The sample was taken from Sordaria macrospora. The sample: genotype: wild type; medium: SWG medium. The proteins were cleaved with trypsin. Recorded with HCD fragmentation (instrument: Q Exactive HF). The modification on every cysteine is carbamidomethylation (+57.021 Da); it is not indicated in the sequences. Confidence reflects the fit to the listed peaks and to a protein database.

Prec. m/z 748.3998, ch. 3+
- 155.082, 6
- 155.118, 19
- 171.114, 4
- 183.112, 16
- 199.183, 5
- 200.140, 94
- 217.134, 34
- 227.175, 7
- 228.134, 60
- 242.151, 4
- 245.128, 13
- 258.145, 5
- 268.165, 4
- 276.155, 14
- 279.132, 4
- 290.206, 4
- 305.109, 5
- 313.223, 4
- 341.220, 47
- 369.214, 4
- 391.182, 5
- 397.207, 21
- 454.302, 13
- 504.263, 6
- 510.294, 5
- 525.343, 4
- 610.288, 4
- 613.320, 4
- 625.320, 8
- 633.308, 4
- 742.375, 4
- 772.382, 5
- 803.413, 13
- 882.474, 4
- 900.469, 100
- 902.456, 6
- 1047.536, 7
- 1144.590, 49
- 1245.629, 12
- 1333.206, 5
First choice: NILIATGSEVTPFPGLEIDEK
Estimated confidence: confident
Modifications: none | Matched intensity: 87% | Bond coverage: 13 of 20 | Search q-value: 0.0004 | Protein match: Dihydrolipoyl dehydrogenase (SMACR_08297, A0A8S8ZJB7) | Taxon: Sordaria macrospora | Observed mass: 2242.178 Da
Fragment ions:
155.082,internal PG
171.114,internal GL
199.183,internal IL-CO
200.140,a2
217.134,internal PF-CO
227.175,internal IL
228.134,b2
245.128,internal PF
258.145,y2-H2O
268.165,internal PGL
276.155,y2
313.223,a3
341.220,b3
391.182,y3
397.207,internal PGLE
454.302,b4
504.263,y4
510.294,internal PGLEI
525.343,b5
625.320,internal PGLEID
633.308,y5
772.382,y14-NH3++
803.413,y7
900.469,y8
1047.536,y9
1144.590,y10
1245.629,y11